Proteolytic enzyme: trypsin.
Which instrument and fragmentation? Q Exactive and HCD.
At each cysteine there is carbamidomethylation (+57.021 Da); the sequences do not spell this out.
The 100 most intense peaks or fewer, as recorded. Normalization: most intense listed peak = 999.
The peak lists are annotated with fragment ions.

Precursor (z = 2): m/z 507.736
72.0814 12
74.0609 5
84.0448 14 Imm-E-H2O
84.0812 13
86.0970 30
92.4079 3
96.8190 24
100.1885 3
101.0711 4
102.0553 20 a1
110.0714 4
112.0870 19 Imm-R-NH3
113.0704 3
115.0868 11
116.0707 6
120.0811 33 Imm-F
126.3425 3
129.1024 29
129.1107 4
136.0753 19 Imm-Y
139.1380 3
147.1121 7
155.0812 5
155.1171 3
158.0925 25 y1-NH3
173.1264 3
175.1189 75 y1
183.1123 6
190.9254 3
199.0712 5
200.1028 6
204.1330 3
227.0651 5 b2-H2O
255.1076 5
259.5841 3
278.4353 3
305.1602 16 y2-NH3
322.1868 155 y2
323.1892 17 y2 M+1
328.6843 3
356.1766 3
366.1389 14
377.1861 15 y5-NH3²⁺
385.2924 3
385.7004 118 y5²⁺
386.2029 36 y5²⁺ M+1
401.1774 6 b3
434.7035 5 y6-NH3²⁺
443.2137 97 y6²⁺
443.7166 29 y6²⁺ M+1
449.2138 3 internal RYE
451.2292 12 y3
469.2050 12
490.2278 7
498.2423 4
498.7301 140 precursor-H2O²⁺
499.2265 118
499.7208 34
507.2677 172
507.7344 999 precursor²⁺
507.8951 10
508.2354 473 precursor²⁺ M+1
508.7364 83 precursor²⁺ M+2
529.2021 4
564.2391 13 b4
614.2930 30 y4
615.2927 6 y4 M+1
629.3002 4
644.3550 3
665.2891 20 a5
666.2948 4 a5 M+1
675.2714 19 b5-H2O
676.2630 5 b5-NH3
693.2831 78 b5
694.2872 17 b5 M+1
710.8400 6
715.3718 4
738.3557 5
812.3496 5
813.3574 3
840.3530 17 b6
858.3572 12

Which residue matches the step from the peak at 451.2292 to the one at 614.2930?
The distance between the peaks is 163.0638, which fits the residue mass of tyrosine (Y), 163.0633.

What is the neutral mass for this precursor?
Take the m/z, subtract 1.00728, multiply what remains by 2, and you get 1013.457 Da.

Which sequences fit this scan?
* EDRYEFR (secure)

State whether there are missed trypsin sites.
1: after R3.